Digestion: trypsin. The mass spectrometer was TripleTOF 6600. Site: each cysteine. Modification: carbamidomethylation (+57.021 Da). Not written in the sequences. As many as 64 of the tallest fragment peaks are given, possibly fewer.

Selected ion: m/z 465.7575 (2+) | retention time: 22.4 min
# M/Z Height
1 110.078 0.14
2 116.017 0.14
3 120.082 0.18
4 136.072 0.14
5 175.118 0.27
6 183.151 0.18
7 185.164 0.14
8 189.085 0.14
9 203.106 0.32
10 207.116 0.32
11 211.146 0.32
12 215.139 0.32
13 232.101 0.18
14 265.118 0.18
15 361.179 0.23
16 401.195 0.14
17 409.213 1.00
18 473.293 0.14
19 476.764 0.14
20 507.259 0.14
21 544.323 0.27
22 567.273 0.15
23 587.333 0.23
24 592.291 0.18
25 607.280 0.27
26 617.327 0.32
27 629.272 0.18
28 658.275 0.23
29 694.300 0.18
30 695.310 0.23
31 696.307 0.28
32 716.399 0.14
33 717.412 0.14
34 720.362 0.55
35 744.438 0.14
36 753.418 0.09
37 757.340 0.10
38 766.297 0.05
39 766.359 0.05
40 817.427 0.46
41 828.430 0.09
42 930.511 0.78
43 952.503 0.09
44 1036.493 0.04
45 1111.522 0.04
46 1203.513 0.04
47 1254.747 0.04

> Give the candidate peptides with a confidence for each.
IPLVM(+15.99)ADR [confident]

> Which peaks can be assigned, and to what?
- 409.213: y7^2+
- 720.362: y6
- 817.427: y7
- 211.146: b2
- 175.118: y1
- 607.280: y5
- 361.179: y3
- 183.151: a2
- 753.418: y7-CH4SO